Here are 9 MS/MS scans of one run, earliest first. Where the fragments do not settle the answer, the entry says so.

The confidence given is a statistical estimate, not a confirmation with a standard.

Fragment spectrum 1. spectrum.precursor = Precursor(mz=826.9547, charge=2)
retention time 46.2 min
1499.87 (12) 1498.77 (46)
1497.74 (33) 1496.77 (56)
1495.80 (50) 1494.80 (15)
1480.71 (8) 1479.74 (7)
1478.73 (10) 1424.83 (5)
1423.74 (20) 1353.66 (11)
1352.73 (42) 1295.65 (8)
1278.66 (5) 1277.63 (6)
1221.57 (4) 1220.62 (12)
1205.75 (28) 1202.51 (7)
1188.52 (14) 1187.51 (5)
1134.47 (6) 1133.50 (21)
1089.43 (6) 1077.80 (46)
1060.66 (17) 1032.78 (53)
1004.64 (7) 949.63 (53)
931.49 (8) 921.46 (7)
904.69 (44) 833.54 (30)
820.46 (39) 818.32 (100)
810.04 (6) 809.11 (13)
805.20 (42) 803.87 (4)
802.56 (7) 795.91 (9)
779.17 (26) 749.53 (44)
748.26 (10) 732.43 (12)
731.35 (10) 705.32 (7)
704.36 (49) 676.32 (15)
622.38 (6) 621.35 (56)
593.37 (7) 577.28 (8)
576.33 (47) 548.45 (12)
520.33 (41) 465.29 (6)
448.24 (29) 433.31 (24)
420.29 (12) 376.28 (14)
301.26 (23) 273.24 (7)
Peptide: (tmt)-AFQQEAQTSGK(tmt) (prob. 0.99)
Neutral mass: 1651.895 Da
Peak assignments:
1499.87 (12)(?) 1498.77 (46)(?)
1497.74 (33)(?) 1496.77 (56)(?)
1495.80 (50)(?) 1494.80 (15)(?)
1480.71 (8)(?) 1479.74 (7)(?)
1478.73 (10)(?) 1424.83 (5)(?)
1423.74 (20)(?) 1353.66 (11)(y10 isotope)
1352.73 (42)(y10) 1295.65 (8)(?)
1278.66 (5)(b10 isotope) 1277.63 (6)(b10)
1221.57 (4)(b9 isotope) 1220.62 (12)(b9)
1205.75 (28)(y9) 1202.51 (7)(b9-18)
1188.52 (14)(y9-17) 1187.51 (5)(y9-18)
1134.47 (6)(b8 isotope) 1133.50 (21)(b8)
1089.43 (6)(?) 1077.80 (46)(y8)
1060.66 (17)(y8-17) 1032.78 (53)(b7)
1004.64 (7)(a7) 949.63 (53)(y7)
931.49 (8)(y7-18) 921.46 (7)(?)
904.69 (44)(b6) 833.54 (30)(b5)
820.46 (39)(y6) 818.32 (100)(parent-18(2+))
810.04 (6)(?) 809.11 (13)(?)
805.20 (42)(?) 803.87 (4)(?)
802.56 (7)(y6-18) 795.91 (9)(?)
779.17 (26)(?) 749.53 (44)(y5)
748.26 (10)(?) 732.43 (12)(y5-17)
731.35 (10)(y5-18) 705.32 (7)(b4 isotope)
704.36 (49)(b4) 676.32 (15)(a4)
622.38 (6)(y4 isotope) 621.35 (56)(y4)
593.37 (7)(?) 577.28 (8)(b3 isotope)
576.33 (47)(b3) 548.45 (12)(a3)
520.33 (41)(y3) 465.29 (6)(?)
448.24 (29)(b2) 433.31 (24)(y2)
420.29 (12)(a2) 376.28 (14)(y1)
301.26 (23)(b1) 273.24 (7)(a1)

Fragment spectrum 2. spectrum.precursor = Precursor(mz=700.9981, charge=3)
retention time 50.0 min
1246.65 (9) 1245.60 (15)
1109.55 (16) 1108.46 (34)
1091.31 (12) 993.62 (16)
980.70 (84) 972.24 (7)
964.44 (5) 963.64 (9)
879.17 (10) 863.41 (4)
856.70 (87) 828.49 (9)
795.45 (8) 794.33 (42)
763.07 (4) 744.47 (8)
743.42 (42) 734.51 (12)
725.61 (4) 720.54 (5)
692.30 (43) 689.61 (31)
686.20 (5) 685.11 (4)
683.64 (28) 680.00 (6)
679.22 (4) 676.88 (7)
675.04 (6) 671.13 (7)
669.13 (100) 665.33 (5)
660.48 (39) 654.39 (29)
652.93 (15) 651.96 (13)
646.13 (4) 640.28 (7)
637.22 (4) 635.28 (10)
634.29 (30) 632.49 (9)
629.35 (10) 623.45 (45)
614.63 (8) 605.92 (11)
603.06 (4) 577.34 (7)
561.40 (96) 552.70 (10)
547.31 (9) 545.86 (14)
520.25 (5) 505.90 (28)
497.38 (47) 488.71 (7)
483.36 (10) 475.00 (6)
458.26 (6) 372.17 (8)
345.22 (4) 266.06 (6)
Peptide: (tmt)-DLGNNIHQWC(cam)GSNSNR (prob. 0.99)
Neutral mass: 2099.972 Da
Peak assignments:
1246.65 (9)(y10 isotope) 1245.60 (15)(y10)
1109.55 (16)(y9 isotope) 1108.46 (34)(y9)
1091.31 (12)(?) 993.62 (16)(b7)
980.70 (84)(?) 972.24 (7)(?)
964.44 (5)(?) 963.64 (9)(?)
879.17 (10)(y15(2+)) 863.41 (4)(b13(2+))
856.70 (87)(b6) 828.49 (9)(a6)
795.45 (8)(y7 isotope) 794.33 (42)(y7)
763.07 (4)(b11(2+)) 744.47 (8)(b5 isotope)
743.42 (42)(b5) 734.51 (12)(b10(2+))
725.61 (4)(?) 720.54 (5)(?)
692.30 (43)(?) 689.61 (31)(?)
686.20 (5)(?) 685.11 (4)(?)
683.64 (28)(?) 680.00 (6)(y11(2+))
679.22 (4)(?) 676.88 (7)(?)
675.04 (6)(?) 671.13 (7)(?)
669.13 (100)(?) 665.33 (5)(?)
660.48 (39)(?) 654.39 (29)(b9(2+))
652.93 (15)(?) 651.96 (13)(?)
646.13 (4)(?) 640.28 (7)(?)
637.22 (4)(?) 635.28 (10)(y6 isotope)
634.29 (30)(y6) 632.49 (9)(?)
629.35 (10)(b4) 623.45 (45)(y10(2+))
614.63 (8)(?) 605.92 (11)(?)
603.06 (4)(?) 577.34 (7)(y5)
561.40 (96)(b8(2+)) 552.70 (10)(?)
547.31 (9)(?) 545.86 (14)(y9-18(2+))
520.25 (5)(?) 505.90 (28)(?)
497.38 (47)(b7(2+) or b3-18) 488.71 (7)(?)
483.36 (10)(?) 475.00 (6)(?)
458.26 (6)(b2) 372.17 (8)(?)
345.22 (4)(b1) 266.06 (6)(?)

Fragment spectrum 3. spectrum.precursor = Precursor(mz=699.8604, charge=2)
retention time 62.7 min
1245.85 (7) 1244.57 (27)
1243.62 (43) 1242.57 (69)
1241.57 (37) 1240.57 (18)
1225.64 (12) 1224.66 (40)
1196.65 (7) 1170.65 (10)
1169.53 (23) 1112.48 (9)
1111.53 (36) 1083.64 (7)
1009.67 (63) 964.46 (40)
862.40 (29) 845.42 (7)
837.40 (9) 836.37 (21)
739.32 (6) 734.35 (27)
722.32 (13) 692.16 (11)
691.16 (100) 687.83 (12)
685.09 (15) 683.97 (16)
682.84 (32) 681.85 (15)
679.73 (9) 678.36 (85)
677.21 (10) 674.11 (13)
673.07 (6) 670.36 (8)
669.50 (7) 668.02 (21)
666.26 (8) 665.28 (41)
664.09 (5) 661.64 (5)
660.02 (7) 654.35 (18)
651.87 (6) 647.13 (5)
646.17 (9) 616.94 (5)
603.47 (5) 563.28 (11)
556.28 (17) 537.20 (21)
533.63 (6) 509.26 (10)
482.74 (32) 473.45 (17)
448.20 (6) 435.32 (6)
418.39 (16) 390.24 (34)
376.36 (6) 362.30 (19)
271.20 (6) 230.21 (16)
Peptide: (tmt)-C(cam)FQGNQFLR (prob. 0.99)
Neutral mass: 1397.706 Da
Peak assignments:
1245.85 (7)(?) 1244.57 (27)(?)
1243.62 (43)(?) 1242.57 (69)(?)
1241.57 (37)(?) 1240.57 (18)(?)
1225.64 (12)(b8 isotope) 1224.66 (40)(b8)
1196.65 (7)(a8) 1170.65 (10)(?)
1169.53 (23)(?) 1112.48 (9)(b7 isotope)
1111.53 (36)(b7) 1083.64 (7)(?)
1009.67 (63)(y8) 964.46 (40)(b6)
862.40 (29)(y7) 845.42 (7)(y7-17)
837.40 (9)(b5 isotope) 836.37 (21)(b5)
739.32 (6)(?) 734.35 (27)(y6)
722.32 (13)(b4) 692.16 (11)(?)
691.16 (100)(parent-18(2+)) 687.83 (12)(?)
685.09 (15)(?) 683.97 (16)(?)
682.84 (32)(?) 681.85 (15)(?)
679.73 (9)(?) 678.36 (85)(?)
677.21 (10)(?) 674.11 (13)(?)
673.07 (6)(?) 670.36 (8)(?)
669.50 (7)(?) 668.02 (21)(?)
666.26 (8)(b3 isotope) 665.28 (41)(b3)
664.09 (5)(?) 661.64 (5)(?)
660.02 (7)(?) 654.35 (18)(?)
651.87 (6)(?) 647.13 (5)(?)
646.17 (9)(?) 616.94 (5)(?)
603.47 (5)(?) 563.28 (11)(y4)
556.28 (17)(?) 537.20 (21)(b2)
533.63 (6)(?) 509.26 (10)(a2)
482.74 (32)(?) 473.45 (17)(?)
448.20 (6)(?) 435.32 (6)(y3)
418.39 (16)(?) 390.24 (34)(b1)
376.36 (6)(?) 362.30 (19)(a1)
271.20 (6)(y2-17) 230.21 (16)(?)

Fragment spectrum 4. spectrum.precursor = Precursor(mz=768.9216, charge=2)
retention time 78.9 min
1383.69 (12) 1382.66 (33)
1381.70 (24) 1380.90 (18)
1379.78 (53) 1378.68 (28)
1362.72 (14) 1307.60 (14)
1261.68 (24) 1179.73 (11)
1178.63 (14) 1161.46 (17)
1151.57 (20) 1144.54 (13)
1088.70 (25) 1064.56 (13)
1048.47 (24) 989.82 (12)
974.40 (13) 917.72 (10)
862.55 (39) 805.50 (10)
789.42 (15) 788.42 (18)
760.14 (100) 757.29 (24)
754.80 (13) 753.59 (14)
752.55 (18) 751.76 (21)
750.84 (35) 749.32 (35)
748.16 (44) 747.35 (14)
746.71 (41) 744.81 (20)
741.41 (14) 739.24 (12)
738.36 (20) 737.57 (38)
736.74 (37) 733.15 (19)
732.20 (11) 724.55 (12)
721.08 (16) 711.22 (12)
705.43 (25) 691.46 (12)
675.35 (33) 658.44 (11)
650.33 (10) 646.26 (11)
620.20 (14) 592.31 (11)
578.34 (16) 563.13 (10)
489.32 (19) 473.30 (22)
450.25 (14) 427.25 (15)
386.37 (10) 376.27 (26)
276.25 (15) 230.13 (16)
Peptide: (tmt)-YGLGELPQGFAR (prob. 0.99)
Neutral mass: 1535.829 Da
Peak assignments:
1383.69 (12)(?) 1382.66 (33)(?)
1381.70 (24)(?) 1380.90 (18)(?)
1379.78 (53)(?) 1378.68 (28)(?)
1362.72 (14)(b11) 1307.60 (14)(?)
1261.68 (24)(?) 1179.73 (11)(?)
1178.63 (14)(?) 1161.46 (17)(?)
1151.57 (20)(?) 1144.54 (13)(y11 or b9)
1088.70 (25)(?) 1064.56 (13)(?)
1048.47 (24)(?) 989.82 (12)(?)
974.40 (13)(y9) 917.72 (10)(y8)
862.55 (39)(b6) 805.50 (10)(?)
789.42 (15)(?) 788.42 (18)(y7)
760.14 (100)(parent-18(2+)) 757.29 (24)(?)
754.80 (13)(?) 753.59 (14)(?)
752.55 (18)(?) 751.76 (21)(?)
750.84 (35)(?) 749.32 (35)(?)
748.16 (44)(?) 747.35 (14)(?)
746.71 (41)(?) 744.81 (20)(?)
741.41 (14)(?) 739.24 (12)(?)
738.36 (20)(?) 737.57 (38)(?)
736.74 (37)(?) 733.15 (19)(?)
732.20 (11)(?) 724.55 (12)(?)
721.08 (16)(?) 711.22 (12)(?)
705.43 (25)(?) 691.46 (12)(?)
675.35 (33)(y6) 658.44 (11)(?)
650.33 (10)(?) 646.26 (11)(?)
620.20 (14)(b4) 592.31 (11)(a4)
578.34 (16)(y5) 563.13 (10)(b3)
489.32 (19)(?) 473.30 (22)(?)
450.25 (14)(y4 or b2) 427.25 (15)(?)
386.37 (10)(?) 376.27 (26)(y3-17)
276.25 (15)(?) 230.13 (16)(?)

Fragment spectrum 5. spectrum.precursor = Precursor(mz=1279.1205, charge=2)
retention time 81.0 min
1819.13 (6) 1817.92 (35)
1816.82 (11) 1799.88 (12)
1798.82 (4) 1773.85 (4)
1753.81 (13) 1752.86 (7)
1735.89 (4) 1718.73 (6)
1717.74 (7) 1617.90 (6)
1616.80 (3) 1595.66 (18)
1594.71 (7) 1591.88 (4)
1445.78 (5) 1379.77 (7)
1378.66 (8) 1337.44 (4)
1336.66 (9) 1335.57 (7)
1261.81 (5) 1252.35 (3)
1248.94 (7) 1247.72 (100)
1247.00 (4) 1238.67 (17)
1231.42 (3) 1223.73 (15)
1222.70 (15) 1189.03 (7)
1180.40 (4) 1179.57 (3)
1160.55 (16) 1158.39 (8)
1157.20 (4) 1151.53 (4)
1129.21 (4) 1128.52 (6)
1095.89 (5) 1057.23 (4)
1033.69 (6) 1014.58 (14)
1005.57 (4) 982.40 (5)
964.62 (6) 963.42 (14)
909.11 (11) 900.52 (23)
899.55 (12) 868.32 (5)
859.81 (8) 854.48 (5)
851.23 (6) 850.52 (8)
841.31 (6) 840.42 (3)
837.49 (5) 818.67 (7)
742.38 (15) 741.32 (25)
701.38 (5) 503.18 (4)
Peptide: (tmt)-TTGIVM(ox)DSGDGVTHTVPIYEGY (prob. 0.90)
Neutral mass: 2556.226 Da
Peak assignments:
1819.13 (6)(?) 1817.92 (35)(?)
1816.82 (11)(b16) 1799.88 (12)(?)
1798.82 (4)(b16-18) 1773.85 (4)(?)
1753.81 (13)(?) 1752.86 (7)(?)
1735.89 (4)(?) 1718.73 (6)(b15 isotope)
1717.74 (7)(b15) 1617.90 (6)(?)
1616.80 (3)(b14) 1595.66 (18)(?)
1594.71 (7)(y15) 1591.88 (4)(?)
1445.78 (5)(?) 1379.77 (7)(b12 isotope)
1378.66 (8)(b12) 1337.44 (4)(?)
1336.66 (9)(?) 1335.57 (7)(y12)
1261.81 (5)(?) 1252.35 (3)(?)
1248.94 (7)(?) 1247.72 (100)(?)
1247.00 (4)(?) 1238.67 (17)(?)
1231.42 (3)(?) 1223.73 (15)(?)
1222.70 (15)(b10) 1189.03 (7)(?)
1180.40 (4)(?) 1179.57 (3)(y10)
1160.55 (16)(b20(2+)) 1158.39 (8)(?)
1157.20 (4)(?) 1151.53 (4)(?)
1129.21 (4)(?) 1128.52 (6)(?)
1095.89 (5)(?) 1057.23 (4)(?)
1033.69 (6)(?) 1014.58 (14)(?)
1005.57 (4)(?) 982.40 (5)(?)
964.62 (6)(b7 isotope) 963.42 (14)(b7)
909.11 (11)(b16(2+)) 900.52 (23)(?)
899.55 (12)(?) 868.32 (5)(?)
859.81 (8)(?) 854.48 (5)(?)
851.23 (6)(?) 850.52 (8)(b15-18(2+))
841.31 (6)(?) 840.42 (3)(y7)
837.49 (5)(?) 818.67 (7)(?)
742.38 (15)(y6 isotope) 741.32 (25)(y6)
701.38 (5)(b5) 503.18 (4)(?)

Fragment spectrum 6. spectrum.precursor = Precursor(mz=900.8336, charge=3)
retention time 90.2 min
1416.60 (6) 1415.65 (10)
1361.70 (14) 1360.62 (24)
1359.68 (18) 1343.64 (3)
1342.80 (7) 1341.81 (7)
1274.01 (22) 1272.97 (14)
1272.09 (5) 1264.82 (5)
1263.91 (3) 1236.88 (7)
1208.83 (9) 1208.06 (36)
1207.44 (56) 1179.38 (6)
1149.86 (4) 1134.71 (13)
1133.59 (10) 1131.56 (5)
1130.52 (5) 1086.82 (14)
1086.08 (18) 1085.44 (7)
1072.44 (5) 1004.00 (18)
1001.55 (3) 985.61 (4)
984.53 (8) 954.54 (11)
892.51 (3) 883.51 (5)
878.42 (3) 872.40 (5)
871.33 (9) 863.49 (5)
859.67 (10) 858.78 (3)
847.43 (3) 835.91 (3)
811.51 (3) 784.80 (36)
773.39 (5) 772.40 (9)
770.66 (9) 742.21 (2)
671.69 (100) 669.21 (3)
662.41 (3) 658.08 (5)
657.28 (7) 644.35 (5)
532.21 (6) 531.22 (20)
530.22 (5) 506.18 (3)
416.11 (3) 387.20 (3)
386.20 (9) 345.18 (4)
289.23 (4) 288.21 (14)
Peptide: (tmt)-N(deam)ADLQVLK(tmt)PEPELVYEDLR (prob. 0.95)
Neutral mass: 2699.479 Da
Peak assignments:
1416.60 (6)(?) 1415.65 (10)(?)
1361.70 (14)(?) 1360.62 (24)(?)
1359.68 (18)(y11) 1343.64 (3)(?)
1342.80 (7)(b8 isotope) 1341.81 (7)(b8)
1274.01 (22)(?) 1272.97 (14)(?)
1272.09 (5)(?) 1264.82 (5)(?)
1263.91 (3)(b18(2+)) 1236.88 (7)(?)
1208.83 (9)(?) 1208.06 (36)(?)
1207.44 (56)(b17(2+)) 1179.38 (6)(?)
1149.86 (4)(b16(2+)) 1134.71 (13)(?)
1133.59 (10)(y9) 1131.56 (5)(?)
1130.52 (5)(?) 1086.82 (14)(?)
1086.08 (18)(y16(2+)) 1085.44 (7)(?)
1072.44 (5)(?) 1004.00 (18)(b14(2+))
1001.55 (3)(?) 985.61 (4)(b7 isotope)
984.53 (8)(b7) 954.54 (11)(b13(2+))
892.51 (3)(?) 883.51 (5)(?)
878.42 (3)(?) 872.40 (5)(b6 isotope)
871.33 (9)(b6) 863.49 (5)(?)
859.67 (10)(?) 858.78 (3)(?)
847.43 (3)(?) 835.91 (3)(?)
811.51 (3)(?) 784.80 (36)(b10(2+))
773.39 (5)(b5 isotope) 772.40 (9)(b5)
770.66 (9)(?) 742.21 (2)(?)
671.69 (100)(b8(2+)) 669.21 (3)(?)
662.41 (3)(?) 658.08 (5)(?)
657.28 (7)(?) 644.35 (5)(b4)
532.21 (6)(?) 531.22 (20)(b3)
530.22 (5)(?) 506.18 (3)(?)
416.11 (3)(b2) 387.20 (3)(y3-17 isotope)
386.20 (9)(y3-17) 345.18 (4)(b1)
289.23 (4)(?) 288.21 (14)(y2)

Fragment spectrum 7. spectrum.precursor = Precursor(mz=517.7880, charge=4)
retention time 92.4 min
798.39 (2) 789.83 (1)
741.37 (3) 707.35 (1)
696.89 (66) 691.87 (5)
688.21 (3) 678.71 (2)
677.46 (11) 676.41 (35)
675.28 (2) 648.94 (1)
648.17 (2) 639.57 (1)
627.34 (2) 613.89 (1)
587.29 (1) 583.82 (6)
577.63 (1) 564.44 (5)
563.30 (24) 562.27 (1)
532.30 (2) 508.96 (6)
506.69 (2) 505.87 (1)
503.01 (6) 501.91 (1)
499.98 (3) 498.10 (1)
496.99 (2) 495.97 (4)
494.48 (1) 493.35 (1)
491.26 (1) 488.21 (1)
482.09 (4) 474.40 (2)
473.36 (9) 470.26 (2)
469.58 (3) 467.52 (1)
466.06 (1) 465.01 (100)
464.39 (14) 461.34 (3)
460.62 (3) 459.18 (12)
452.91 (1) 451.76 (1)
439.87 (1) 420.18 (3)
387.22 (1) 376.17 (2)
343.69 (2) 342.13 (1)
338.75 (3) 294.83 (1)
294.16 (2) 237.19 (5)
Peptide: (tmt)-VYALPEDLVEVNPK(tmt) + an aluminium ion in place of three protons (+23.958 Da) (site open) (prob. 0.90)
Neutral mass: 2067.123 Da
Peak assignments:
798.39 (2)(b12(2+)) 789.83 (1)(?)
741.37 (3)(b11(2+)) 707.35 (1)(?)
696.89 (66)(y10(2+)) 691.87 (5)(b10(2+))
688.21 (3)(?) 678.71 (2)(?)
677.46 (11)(b4 isotope) 676.41 (35)(b4)
675.28 (2)(?) 648.94 (1)(?)
648.17 (2)(?) 639.57 (1)(?)
627.34 (2)(?) 613.89 (1)(?)
587.29 (1)(?) 583.82 (6)(y8(2+))
577.63 (1)(?) 564.44 (5)(b3 isotope)
563.30 (24)(b3) 562.27 (1)(?)
532.30 (2)(?) 508.96 (6)(?)
506.69 (2)(?) 505.87 (1)(?)
503.01 (6)(?) 501.91 (1)(?)
499.98 (3)(?) 498.10 (1)(?)
496.99 (2)(?) 495.97 (4)(?)
494.48 (1)(?) 493.35 (1)(?)
491.26 (1)(?) 488.21 (1)(?)
482.09 (4)(?) 474.40 (2)(y2 isotope)
473.36 (9)(y2) 470.26 (2)(?)
469.58 (3)(?) 467.52 (1)(?)
466.06 (1)(?) 465.01 (100)(?)
464.39 (14)(a2) 461.34 (3)(?)
460.62 (3)(?) 459.18 (12)(?)
452.91 (1)(?) 451.76 (1)(?)
439.87 (1)(?) 420.18 (3)(?)
387.22 (1)(?) 376.17 (2)(?)
343.69 (2)(?) 342.13 (1)(?)
338.75 (3)(?) 294.83 (1)(?)
294.16 (2)(?) 237.19 (5)(y2(2+))

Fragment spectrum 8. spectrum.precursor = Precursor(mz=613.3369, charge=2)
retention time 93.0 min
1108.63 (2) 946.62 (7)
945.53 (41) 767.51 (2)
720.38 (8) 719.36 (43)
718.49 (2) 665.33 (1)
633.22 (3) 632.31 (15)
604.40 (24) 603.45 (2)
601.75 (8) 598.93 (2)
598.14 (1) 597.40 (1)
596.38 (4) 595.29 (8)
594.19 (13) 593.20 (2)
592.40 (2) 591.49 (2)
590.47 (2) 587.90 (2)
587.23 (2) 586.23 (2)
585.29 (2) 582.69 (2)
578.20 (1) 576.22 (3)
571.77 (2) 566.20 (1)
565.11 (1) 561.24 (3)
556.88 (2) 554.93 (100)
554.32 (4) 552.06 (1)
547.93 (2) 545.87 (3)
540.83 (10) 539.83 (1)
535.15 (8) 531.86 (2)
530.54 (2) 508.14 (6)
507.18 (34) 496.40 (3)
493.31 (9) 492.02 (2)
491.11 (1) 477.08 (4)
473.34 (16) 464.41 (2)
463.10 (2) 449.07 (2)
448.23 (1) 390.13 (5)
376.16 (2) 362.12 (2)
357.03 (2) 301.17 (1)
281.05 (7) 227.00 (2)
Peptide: (tmt)-AFLASPEYV (prob. 0.99)
Neutral mass: 1224.659 Da
Peak assignments:
1108.63 (2)(b8) 946.62 (7)(b7 isotope)
945.53 (41)(b7) 767.51 (2)(?)
720.38 (8)(b5 isotope) 719.36 (43)(b5)
718.49 (2)(?) 665.33 (1)(?)
633.22 (3)(b4 isotope) 632.31 (15)(b4)
604.40 (24)(parent-18(2+)) 603.45 (2)(?)
601.75 (8)(?) 598.93 (2)(?)
598.14 (1)(?) 597.40 (1)(?)
596.38 (4)(?) 595.29 (8)(?)
594.19 (13)(y5) 593.20 (2)(?)
592.40 (2)(?) 591.49 (2)(?)
590.47 (2)(?) 587.90 (2)(?)
587.23 (2)(?) 586.23 (2)(?)
585.29 (2)(?) 582.69 (2)(?)
578.20 (1)(?) 576.22 (3)(y5-18)
571.77 (2)(?) 566.20 (1)(?)
565.11 (1)(?) 561.24 (3)(b3)
556.88 (2)(?) 554.93 (100)(?)
554.32 (4)(?) 552.06 (1)(?)
547.93 (2)(?) 545.87 (3)(?)
540.83 (10)(?) 539.83 (1)(?)
535.15 (8)(?) 531.86 (2)(?)
530.54 (2)(?) 508.14 (6)(y4 isotope)
507.18 (34)(y4) 496.40 (3)(?)
493.31 (9)(?) 492.02 (2)(?)
491.11 (1)(?) 477.08 (4)(?)
473.34 (16)(?) 464.41 (2)(?)
463.10 (2)(?) 449.07 (2)(?)
448.23 (1)(?) 390.13 (5)(?)
376.16 (2)(?) 362.12 (2)(?)
357.03 (2)(?) 301.17 (1)(?)
281.05 (7)(y2) 227.00 (2)(?)

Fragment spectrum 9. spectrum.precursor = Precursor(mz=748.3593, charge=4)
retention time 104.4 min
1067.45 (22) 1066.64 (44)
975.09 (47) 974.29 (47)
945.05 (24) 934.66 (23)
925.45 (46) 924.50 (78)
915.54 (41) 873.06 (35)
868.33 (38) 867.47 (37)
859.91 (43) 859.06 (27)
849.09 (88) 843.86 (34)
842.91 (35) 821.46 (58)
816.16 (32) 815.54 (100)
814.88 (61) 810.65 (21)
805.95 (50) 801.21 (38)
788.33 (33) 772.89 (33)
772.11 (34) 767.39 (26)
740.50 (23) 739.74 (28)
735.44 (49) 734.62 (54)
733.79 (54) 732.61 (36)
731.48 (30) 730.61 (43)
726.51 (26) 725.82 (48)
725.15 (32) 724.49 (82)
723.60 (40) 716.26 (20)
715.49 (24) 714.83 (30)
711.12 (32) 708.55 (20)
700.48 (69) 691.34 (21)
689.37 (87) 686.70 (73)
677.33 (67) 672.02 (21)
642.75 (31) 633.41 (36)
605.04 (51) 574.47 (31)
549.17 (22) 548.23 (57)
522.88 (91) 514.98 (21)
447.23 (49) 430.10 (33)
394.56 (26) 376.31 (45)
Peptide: unknown
Neutral mass: 2989.408 Da

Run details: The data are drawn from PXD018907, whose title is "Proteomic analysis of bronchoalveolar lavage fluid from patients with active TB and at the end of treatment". The biological material was derived from Homo sapiens. BALF supernatant filtered, concentrated, albumin/IgG depleted, acetone precipitated, FASP trypsin digestion, TMT 10-plex labelling, pooled, C18 StageTip high-pH fractionation (10 fractions); nanoLC C18, Orbitrap Fusion Lumos, positive DDA SPS-MS3. Sample details: material: bronchoalveolar lavage fluid supernatant; mixed groups: active TB pretreatment and end of treatment in one TMT set; extract: albumin and IgG depleted, C18 StageTip fractionated peptides; fraction: fraction 4. Digestion of the proteins employed trypsin. Instrument: Orbitrap Fusion Lumos, CID. Expect fragment mass errors of up to 0.5 m/z.